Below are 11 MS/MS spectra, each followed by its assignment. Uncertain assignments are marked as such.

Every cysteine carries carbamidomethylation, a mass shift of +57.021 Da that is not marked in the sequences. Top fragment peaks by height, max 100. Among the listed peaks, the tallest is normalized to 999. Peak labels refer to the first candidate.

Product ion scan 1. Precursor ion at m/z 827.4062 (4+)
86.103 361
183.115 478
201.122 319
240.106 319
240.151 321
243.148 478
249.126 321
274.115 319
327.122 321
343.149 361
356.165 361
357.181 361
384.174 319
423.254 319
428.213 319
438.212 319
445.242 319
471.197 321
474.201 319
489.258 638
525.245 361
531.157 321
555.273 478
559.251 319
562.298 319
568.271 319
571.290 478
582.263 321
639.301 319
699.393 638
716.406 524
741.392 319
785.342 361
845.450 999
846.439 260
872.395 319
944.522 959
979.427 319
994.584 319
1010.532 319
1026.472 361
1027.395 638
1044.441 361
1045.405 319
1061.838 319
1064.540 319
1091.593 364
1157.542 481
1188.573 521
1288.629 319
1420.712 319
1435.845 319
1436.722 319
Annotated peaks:
m/z 845.450: y7
m/z 944.522: y8
m/z 716.406: y6
m/z 1157.542: b11
m/z 1091.593: y9
m/z 356.165: b4-H2O
m/z 357.181: internal VEQ
m/z 1044.441: b10
m/z 559.251: b6
Hits: {"ATSNANQDNQICSILLQENTFVEQVVNEK": "probable, 90%"}
Modified residues: only the fixed ones | Formula: C138H224N40O52S | Matched intensity: 23% | Protein match: GRIP and coiled-coil domain-containing protein 2 (GCC2, Q8IWJ2) | Protein positions: 305-333 | Precursor neutral mass: 3305.596 Da | Order not shown by the fragments: A1-N6, Q7-Q10, C12-T20, Q24-K29

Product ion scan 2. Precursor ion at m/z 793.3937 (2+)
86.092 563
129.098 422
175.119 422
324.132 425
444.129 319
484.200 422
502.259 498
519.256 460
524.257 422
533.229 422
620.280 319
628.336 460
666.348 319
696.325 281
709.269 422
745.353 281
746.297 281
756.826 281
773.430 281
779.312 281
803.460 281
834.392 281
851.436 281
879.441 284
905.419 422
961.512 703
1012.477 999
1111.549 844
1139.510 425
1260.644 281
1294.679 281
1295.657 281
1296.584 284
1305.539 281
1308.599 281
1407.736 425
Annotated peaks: nothing assigned
Hits: none found
Precursor neutral mass: 1584.773 Da

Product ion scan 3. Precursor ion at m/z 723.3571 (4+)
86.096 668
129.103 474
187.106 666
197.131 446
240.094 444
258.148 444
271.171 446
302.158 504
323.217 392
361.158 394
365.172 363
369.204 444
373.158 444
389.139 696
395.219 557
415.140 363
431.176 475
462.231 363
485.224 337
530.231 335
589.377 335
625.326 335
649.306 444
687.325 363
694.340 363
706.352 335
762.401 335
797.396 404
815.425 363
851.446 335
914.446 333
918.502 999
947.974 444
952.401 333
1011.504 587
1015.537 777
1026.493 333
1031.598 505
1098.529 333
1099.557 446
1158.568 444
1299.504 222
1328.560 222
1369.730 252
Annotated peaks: nothing assigned
Hits: unidentified
Precursor neutral mass: 2889.399 Da

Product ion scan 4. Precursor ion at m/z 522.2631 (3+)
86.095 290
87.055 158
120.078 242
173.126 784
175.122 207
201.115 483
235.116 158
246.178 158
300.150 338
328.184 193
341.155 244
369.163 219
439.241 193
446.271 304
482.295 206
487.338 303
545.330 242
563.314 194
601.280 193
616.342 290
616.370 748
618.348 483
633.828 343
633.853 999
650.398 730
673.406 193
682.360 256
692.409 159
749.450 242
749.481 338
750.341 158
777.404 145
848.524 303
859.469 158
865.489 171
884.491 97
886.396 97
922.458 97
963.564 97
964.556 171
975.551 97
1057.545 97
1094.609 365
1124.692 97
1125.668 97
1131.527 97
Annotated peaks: nothing assigned
Hits: no reliable match
Precursor neutral mass: 1563.767 Da

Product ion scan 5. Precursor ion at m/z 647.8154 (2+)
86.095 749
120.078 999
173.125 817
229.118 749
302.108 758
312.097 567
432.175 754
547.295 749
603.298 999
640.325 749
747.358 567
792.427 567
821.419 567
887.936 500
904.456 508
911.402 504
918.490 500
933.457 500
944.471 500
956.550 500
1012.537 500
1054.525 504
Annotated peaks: nothing assigned
Hits: no peptide assigned
Precursor neutral mass: 1293.616 Da

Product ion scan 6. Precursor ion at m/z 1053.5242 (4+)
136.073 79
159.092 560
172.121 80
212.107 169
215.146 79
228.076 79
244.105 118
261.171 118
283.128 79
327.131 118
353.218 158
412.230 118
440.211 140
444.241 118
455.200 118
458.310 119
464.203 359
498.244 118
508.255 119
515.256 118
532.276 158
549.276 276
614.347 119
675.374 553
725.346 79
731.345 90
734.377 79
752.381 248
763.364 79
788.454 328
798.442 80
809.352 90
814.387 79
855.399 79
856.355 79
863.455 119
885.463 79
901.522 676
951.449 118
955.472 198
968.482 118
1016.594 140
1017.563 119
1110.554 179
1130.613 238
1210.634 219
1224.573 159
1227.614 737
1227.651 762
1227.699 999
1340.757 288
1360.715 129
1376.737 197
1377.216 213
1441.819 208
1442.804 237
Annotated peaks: nothing assigned
Hits: none found
Precursor neutral mass: 4210.068 Da

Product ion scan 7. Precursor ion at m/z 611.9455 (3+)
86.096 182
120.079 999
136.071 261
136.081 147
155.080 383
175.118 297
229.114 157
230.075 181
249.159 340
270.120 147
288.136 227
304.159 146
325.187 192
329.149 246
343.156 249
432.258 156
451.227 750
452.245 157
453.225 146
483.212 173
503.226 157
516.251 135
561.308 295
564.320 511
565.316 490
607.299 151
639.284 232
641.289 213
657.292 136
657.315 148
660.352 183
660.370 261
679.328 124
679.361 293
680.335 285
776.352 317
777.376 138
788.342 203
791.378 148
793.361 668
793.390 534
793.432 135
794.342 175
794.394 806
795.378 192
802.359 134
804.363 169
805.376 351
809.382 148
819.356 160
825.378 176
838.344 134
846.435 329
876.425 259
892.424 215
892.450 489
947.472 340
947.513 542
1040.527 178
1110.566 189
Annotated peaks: nothing assigned
Hits: unassigned
Precursor neutral mass: 1832.815 Da

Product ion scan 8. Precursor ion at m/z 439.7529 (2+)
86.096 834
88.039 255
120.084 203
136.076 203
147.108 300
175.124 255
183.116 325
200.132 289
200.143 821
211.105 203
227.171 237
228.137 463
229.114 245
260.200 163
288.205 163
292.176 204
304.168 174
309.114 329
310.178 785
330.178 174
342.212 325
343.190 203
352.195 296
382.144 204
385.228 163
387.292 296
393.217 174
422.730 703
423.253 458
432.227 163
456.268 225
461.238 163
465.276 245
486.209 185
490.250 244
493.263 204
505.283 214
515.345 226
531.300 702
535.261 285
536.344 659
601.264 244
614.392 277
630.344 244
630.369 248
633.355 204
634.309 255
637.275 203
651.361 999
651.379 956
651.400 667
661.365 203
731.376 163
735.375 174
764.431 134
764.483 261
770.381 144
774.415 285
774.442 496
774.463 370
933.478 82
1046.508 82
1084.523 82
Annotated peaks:
m/z 651.379: y5
m/z 86.096: Imm-L/I
m/z 200.143: a2
m/z 310.178: y2
m/z 536.344: y4
m/z 228.137: b2
m/z 423.253: y3
m/z 88.039: Imm-D
m/z 633.355: y5-H2O
m/z 136.076: Imm-Y
m/z 211.105: b2-NH3
Hits: {"NLDLLYK": "uncertain, 40%"}
Precursor neutral mass: 877.491 Da

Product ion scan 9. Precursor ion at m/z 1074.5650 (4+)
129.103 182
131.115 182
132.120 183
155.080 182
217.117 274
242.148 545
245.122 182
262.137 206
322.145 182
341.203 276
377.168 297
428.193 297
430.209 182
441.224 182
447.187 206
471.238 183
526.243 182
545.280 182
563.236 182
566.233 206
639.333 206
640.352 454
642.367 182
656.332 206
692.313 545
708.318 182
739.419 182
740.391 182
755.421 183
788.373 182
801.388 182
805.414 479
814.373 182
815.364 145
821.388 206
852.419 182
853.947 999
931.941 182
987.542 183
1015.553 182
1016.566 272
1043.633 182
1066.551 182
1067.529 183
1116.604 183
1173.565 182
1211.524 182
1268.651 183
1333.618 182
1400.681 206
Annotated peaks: nothing assigned
Hits: none found
Precursor neutral mass: 4294.231 Da

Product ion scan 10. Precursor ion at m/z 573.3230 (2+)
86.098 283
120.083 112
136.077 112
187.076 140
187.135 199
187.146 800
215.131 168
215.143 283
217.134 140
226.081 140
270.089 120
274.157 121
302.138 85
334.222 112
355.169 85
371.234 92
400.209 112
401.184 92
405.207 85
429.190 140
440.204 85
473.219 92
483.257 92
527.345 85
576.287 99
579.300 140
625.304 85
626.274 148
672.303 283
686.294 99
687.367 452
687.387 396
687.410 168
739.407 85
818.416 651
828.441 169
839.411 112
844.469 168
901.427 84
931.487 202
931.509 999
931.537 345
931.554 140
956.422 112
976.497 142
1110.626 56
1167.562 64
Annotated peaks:
m/z 931.509: y8
m/z 187.146: a2
m/z 818.416: y7
m/z 687.387: y6
m/z 86.098: Imm-L/I
m/z 215.143: b2
m/z 527.345: y5
Hits: {"TILMCGPLIK": "uncertain, 60%"}
Precursor neutral mass: 1144.631 Da

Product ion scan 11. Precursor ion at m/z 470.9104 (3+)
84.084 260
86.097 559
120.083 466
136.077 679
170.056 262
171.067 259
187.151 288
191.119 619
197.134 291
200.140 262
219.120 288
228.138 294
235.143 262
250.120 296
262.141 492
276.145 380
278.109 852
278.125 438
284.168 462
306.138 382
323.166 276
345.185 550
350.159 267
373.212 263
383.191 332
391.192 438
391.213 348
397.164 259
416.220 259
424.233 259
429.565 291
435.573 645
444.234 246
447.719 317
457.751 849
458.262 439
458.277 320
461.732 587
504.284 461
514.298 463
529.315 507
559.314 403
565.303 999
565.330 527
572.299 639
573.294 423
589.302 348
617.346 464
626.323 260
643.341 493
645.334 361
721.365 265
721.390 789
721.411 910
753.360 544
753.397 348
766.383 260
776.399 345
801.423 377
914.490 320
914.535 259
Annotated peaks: nothing assigned
Hits: unidentified
Precursor neutral mass: 1409.709 Da

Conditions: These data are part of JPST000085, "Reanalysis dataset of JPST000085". organism=Homo sapiens. The protease here was trypsin. Acquired on TripleTOF 5600.